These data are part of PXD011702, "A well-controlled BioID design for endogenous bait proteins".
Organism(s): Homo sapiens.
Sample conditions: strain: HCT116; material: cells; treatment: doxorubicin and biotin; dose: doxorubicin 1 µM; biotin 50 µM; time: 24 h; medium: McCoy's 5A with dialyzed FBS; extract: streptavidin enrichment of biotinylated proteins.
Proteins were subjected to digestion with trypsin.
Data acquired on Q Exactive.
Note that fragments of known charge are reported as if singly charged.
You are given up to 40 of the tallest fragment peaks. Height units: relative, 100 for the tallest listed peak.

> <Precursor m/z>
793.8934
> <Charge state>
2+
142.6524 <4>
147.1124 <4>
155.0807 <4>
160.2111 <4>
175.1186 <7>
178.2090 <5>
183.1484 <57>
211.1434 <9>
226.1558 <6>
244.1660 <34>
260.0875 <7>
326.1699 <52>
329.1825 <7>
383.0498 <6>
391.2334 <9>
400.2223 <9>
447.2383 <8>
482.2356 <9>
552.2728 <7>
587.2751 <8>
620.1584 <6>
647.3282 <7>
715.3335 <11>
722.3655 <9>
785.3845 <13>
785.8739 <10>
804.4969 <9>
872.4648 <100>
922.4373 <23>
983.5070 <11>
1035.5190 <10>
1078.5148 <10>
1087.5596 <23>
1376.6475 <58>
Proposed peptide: PIDSSSQPQQQFPK (confidence 99%)
Chemical formula: C69H107N19O24
Monoisotopic mass: 1585.7736 Da
Mass error: -0.9 ppm
Share of listed intensity explained: 77%
Bond coverage: 8 of 13
From protein: Zinc finger protein 185 (ZNF185, O15231)
Neutral mass: 1585.772 Da
Order taken from the database: P1-I2, P8-Q11
Explained peaks: 147.1124 = y1; 183.1484 = a2; 211.1434 = b2; 226.1558 = y2-H2O; 244.1660 = y2; 326.1699 = b3; 391.2334 = y3; 482.2356 = internal QPQQ; 587.2751 = b6; 715.3335 = b7; 785.3845 = prec-NH3(2+); 872.4648 = y7; 922.4373 = b9-H2O; 983.5070 = y8-NH3; 1087.5596 = y9; 1376.6475 = y12